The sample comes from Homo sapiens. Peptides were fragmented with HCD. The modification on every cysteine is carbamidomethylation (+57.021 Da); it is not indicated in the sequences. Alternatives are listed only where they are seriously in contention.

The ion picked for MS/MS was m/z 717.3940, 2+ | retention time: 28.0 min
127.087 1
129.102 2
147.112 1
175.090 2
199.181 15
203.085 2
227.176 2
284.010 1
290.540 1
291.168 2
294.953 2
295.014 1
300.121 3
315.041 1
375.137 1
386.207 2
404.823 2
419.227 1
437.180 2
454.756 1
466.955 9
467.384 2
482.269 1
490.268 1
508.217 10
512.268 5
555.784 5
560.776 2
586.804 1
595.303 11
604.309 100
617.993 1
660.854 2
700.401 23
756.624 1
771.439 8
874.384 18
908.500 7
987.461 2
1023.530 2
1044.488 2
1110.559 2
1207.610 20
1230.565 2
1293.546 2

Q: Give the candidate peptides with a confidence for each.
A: LIPSDHAPLAQGSK, probability 0.99

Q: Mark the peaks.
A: 129.10 [y1-H2O]; 147.11 [y1]; 199.18 [a2]; 227.18 [b2]; 291.17 [y3]; 300.12 [internal PSD]; 419.23 [y4]; 437.18 [internal PSDH]; 454.76 [y9++]; 490.27 [y5]; 508.22 [internal PSDHA]; 512.27 [y10++]; 555.78 [y11++]; 595.30 [y12-H2O++]; 604.31 [y12++]; 660.85 [y13++]; 700.40 [y7]; 771.44 [y8]; 908.50 [y9]; 1023.53 [y10]; 1110.56 [y11]; 1207.61 [y12]

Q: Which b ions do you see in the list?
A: b2.